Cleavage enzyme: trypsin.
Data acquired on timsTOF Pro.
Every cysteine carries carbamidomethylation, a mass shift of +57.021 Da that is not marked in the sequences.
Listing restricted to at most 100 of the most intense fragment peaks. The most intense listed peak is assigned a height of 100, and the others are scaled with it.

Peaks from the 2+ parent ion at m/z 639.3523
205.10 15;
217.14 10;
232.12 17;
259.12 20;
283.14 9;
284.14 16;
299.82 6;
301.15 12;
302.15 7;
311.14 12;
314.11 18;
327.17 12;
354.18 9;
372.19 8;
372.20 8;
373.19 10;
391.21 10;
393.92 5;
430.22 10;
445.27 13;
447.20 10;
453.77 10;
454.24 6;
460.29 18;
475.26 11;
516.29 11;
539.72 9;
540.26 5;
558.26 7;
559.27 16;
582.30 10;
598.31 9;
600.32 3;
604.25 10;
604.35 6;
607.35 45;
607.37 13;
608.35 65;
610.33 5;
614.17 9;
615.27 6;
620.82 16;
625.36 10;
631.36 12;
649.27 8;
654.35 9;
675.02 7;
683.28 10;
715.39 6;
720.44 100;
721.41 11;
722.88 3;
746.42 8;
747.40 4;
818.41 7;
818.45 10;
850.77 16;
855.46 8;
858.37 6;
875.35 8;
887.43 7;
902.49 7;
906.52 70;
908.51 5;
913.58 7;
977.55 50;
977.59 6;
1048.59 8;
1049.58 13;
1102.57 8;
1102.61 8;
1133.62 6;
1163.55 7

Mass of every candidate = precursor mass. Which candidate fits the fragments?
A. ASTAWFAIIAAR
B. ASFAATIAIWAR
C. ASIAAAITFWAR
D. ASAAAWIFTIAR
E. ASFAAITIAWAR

Choice D, ASAAAWIFTIAR. Matches (b and y ions) = 0 for A, 0 for B, 0 for C, 11 for D and 0 for E.

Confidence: very high, 99%
Fragment assignments: 283.14 is b4-H2O, 301.15 is b4, 354.18 is b5-H2O, 372.19 is b5, 453.77 is y7(2+), 460.29 is y4, 516.29 is y9-NH3(2+), 540.26 is b6-H2O, 558.26 is b6, 607.35 is y5, 720.44 is y6, 818.41 is b8, 906.52 is y7, 977.55 is y8, 1048.59 is y9, 1102.61 is y10-NH3